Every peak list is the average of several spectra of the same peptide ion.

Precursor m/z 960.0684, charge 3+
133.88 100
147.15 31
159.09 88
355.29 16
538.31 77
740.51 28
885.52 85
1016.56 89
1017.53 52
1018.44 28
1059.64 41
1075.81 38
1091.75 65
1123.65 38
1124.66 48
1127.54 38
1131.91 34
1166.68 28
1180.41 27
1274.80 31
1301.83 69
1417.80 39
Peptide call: DC(cam)GMSFPTAHVEESWQMAEFYNNK (confidence 90%)
Theoretical neutral mass: 2877.1833 Da
Intensity explained: 46%
Backbone bonds with an ion: 5 of 23
Order not fixed by the main ion series: D1-E13, S14-Q16, A18-F20, Y21-N23
Fragment matches:
133.88 100 ?
147.15 31 y1
159.09 88 immonium W
355.29 16 ?
538.31 77 y4
740.51 28 ?
885.52 85 y7
1016.56 89 y8
1017.53 52 y8 13C
1018.44 28 ?
1059.64 41 ?
1075.81 38 ?
1091.75 65 ?
1123.65 38 ?
1124.66 48 ?
1127.54 38 y9-NH3
1131.91 34 ?
1166.68 28 ?
1180.41 27 ?
1274.80 31 ?
1301.83 69 ?
1417.80 39 y11

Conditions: The sample comes from Zea mays. For these spectra the fragmentation method was HCD. MS2 resolution: low (0.5 m/z tolerance).